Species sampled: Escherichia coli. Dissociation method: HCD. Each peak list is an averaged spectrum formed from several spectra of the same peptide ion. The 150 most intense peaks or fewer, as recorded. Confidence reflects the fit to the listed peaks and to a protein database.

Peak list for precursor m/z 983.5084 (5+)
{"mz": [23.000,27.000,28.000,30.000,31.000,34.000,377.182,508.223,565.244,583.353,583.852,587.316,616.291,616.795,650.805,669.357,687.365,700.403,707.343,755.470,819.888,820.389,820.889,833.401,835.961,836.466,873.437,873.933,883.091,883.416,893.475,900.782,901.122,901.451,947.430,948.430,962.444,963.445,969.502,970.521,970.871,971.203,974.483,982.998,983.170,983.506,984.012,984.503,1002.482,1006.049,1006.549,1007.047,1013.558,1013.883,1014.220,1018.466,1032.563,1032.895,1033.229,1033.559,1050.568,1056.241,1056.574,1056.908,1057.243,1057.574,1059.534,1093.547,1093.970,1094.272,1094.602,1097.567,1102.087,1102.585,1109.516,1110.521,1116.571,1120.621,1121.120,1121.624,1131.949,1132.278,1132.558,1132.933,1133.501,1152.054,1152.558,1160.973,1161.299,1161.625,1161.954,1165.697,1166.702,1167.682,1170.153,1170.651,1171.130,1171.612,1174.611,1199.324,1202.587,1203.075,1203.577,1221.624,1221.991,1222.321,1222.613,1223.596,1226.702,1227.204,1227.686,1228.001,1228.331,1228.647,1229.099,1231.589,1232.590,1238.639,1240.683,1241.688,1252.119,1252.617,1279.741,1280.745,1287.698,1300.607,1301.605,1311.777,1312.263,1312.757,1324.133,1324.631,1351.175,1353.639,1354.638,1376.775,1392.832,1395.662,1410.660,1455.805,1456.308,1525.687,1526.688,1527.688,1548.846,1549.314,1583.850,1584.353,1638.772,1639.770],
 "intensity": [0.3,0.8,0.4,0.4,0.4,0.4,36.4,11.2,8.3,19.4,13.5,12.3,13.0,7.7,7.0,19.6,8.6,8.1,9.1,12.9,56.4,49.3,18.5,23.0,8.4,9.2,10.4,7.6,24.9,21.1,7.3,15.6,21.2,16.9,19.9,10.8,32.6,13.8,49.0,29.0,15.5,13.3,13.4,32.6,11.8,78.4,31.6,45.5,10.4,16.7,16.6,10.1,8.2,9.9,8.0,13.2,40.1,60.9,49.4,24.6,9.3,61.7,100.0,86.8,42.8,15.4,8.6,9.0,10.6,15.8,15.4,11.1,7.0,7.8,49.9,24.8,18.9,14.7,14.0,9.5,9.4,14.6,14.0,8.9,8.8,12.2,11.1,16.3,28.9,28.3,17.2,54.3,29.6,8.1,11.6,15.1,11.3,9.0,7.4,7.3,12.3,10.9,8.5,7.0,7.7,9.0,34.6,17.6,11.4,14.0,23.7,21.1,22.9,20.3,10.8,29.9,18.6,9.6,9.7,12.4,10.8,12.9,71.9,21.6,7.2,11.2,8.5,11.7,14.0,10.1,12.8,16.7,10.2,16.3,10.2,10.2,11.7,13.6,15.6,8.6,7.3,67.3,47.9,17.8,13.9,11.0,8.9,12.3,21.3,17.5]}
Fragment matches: b3 at 377.182 | b4 at 508.223 | b5 at 565.244 | y11^2 at 583.353 | y11^2 M+1 at 583.852 | y7 at 755.470 | y15^2 at 835.961 | y15^2 M+1 at 836.466 | y16^2 at 893.475 | b9 at 947.430 | b9 M+1 at 948.430 | parent^5 at 983.506 | y18^2 at 1006.049 | y18^2 M+1 at 1006.549 | y18^2 M+2 at 1007.047 | y28^3 at 1013.558 | y28^3 M+1 at 1013.883 | y28^3 M+2 at 1014.220 | b10 at 1018.466 | y29^3 at 1032.563 | y29^3 M+1 at 1032.895 | y29^3 M+2 at 1033.229 | y29^3 M+3 at 1033.559 | y30^3 at 1056.241 | y30^3 M+1 at 1056.574 | y30^3 M+2 at 1056.908 | y30^3 M+3 at 1057.243 | y20^2 at 1120.621 | y20^2 M+1 at 1121.120 | y20^2 M+2 at 1121.624 | b11 at 1133.501 | y11 at 1165.697 | y11 M+1 at 1166.702 | y21^2 at 1170.153 | y21^2 M+1 at 1170.651 | y22^2 at 1226.702 | y22^2 M+1 at 1227.204 | y22^2 M+2 at 1227.686 | y35^3 at 1228.001 | y35^3 M+1 at 1228.331 | y35^3 M+2 at 1228.647 | y13 at 1392.832 | y30^2 at 1583.850 | y30^2 M+1 at 1584.353
Proposed peptides:
#1 TQFMGPEGVAN(+0.98)VSLSN(+0.98)IAGESAEGLLVTKPKN(+0.98)YDQVPANKPIVDAIK - 90%
PTMs: deamidation on N11, deamidation on N16 and deamidation on N32; Elemental formula: C217H350N54O73S; Cleavages seen: 19 of 46; From protein: Leu/Ile/Val-binding protein (livJ, P0AD96); Protein positions: 243-289